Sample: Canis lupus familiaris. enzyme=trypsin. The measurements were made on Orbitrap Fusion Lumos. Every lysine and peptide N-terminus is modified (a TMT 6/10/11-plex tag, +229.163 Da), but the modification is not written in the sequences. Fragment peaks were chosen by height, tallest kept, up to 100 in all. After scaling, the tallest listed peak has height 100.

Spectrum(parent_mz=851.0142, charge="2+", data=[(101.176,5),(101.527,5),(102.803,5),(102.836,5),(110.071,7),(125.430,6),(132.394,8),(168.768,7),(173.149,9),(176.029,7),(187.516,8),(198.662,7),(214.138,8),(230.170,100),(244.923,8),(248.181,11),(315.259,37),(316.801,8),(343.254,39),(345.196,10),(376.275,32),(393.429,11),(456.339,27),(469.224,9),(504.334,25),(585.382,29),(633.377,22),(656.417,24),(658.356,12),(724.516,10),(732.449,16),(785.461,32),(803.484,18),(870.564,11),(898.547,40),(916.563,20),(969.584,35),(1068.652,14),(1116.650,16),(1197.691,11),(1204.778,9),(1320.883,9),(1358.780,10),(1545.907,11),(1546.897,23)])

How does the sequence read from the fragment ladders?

A precursor at m/z 851.0142 with charge 2+ means a neutral mass of 1700.014 Da.

y series, reading in from the C-terminus, initial value water plus a proton (19.018):
y1 376.275: +357.257 = K(+229.16)
y2 504.334: +128.059 = Q
y3 633.377: +129.043 = E
y4 732.449: +99.072 = V
y5 803.484: +71.035 = A
y6 916.563: +113.079 = L/I
y8 1116.650: +200.087 = possibly A + E
y10 1358.780: +242.130 = possibly E + L/I
Subtracting the last y ion from MH+: 342.24 = L/I with the terminal +229.16

b-ion ladder, read starting at the N-terminus, from a single proton (1.007):
b1 343.254: +342.247 = L/I with the terminal +229.16
b2 456.339: +113.085 = L/I
b3 585.382: +129.043 = E
b4 656.417: +71.035 = A
b5 785.461: +129.044 = E
b6 898.547: +113.086 = L/I
b7 969.584: +71.037 = A
b8 1068.652: +99.068 = V
b9 1197.691: +129.039 = E
Between the last b ion and the whole peptide (MH+ - H2O): 485.32 = possibly K(+229.16) + Q

The spectrum is assigned to ILEAELAVEQK, calculated mass 1700.013 Da. The ladders do not distinguish L from I.

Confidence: 99%
Fragment matches: [(376.275, "y1"), (504.334, "y2"), (633.377, "y3"), (732.449, "y4"), (803.484, "y5"), (916.563, "y6"), (1116.650, "y8"), (1358.780, "y10"), (343.254, "b1"), (456.339, "b2"), (585.382, "b3"), (656.417, "b4"), (785.461, "b5"), (898.547, "b6"), (969.584, "b7"), (1068.652, "b8"), (1197.691, "b9"), (315.259, "a1"), (230.170, "whole tag")]